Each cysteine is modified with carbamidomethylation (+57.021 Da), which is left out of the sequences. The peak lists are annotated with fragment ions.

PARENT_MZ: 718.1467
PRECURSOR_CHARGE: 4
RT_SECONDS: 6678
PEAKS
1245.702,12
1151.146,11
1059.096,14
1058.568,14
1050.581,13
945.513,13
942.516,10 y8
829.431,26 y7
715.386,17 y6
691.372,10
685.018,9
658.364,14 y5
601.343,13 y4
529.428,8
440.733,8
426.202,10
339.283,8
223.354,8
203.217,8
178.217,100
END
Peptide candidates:
  GADNLVAINLIVQHIQDILNGGPSK[GG]R	low
Precursor neutral mass: 2868.558 Da

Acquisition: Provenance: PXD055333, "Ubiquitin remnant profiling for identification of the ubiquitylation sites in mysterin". The sample was obtained from Homo sapiens. Experimental condition: strain: HEK293T; material: cells; genotype: mysterin RING finger mutant (H4014N) overexpression; extract: K-ε-GG ubiquitin remnant peptide enrichment. Digestion protease: trypsin. Fragmentation was carried out by HCD, with Orbitrap Fusion Lumos as the instrument.